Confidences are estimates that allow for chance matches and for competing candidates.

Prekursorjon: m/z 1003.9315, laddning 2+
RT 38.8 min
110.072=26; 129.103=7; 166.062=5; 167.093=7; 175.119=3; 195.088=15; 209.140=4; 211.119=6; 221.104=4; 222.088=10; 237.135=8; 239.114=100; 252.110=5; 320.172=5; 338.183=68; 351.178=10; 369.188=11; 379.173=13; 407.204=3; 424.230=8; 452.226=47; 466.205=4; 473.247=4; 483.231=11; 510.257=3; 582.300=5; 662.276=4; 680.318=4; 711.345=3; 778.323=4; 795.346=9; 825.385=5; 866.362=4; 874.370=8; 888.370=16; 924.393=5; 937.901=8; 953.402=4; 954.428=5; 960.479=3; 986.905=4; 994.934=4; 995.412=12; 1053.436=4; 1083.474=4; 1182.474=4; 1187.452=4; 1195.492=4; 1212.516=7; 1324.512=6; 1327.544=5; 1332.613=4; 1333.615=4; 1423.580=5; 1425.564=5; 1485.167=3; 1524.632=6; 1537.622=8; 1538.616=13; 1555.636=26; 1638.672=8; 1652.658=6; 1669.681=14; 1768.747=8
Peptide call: THVNPMDEEENEVNHVN
Conf.: almost certain, 99%
Mods: none | Precursor error: +2.4 ppm | Backbone bonds with an ion: 15 of 16 | From protein: WD repeat-containing protein 48 (WDR48, Q8TAF3) | Protein's organism: Homo sapiens | Measured neutral mass: 2005.848 Da
Ion assignments: 110.072 imm(H), 209.140 internal HV-CO, 211.119 a2, 221.104 b2-H2O, 237.135 internal HV, 239.114 b2, 252.110 internal NH, 320.172 b3-H2O, 338.183 b3, 351.178 y3-H2O, 369.188 y3, 424.230 a4, 452.226 b4, 466.205 y4-NH3, 483.231 y4, 582.300 y5, 680.318 b6, 711.345 y6, 778.323 y13 2+, 795.346 b7, 825.385 y7, 888.370 b15 2+, 924.393 b8, 937.901 b16 2+, 953.402 y16 2+, 954.428 y8, 994.934 parent-H2O 2+, 995.412 parent-NH3 2+, 1053.436 b9, 1083.474 y9, 1182.474 b10, 1195.492 y10-NH3, 1212.516 y10, 1327.544 y11, 1425.564 b12, 1524.632 b13, 1537.622 y13-H2O, 1538.616 y13-NH3, 1555.636 y13, 1638.672 b14, 1652.658 y14-NH3, 1669.681 y14, 1768.747 y15

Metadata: The sample analysed here came from Homo sapiens. Conditions of this sample: material: bladder tissue; method: LC-MS/MS, Q Exactive HF. Fragmentation was done with HCD.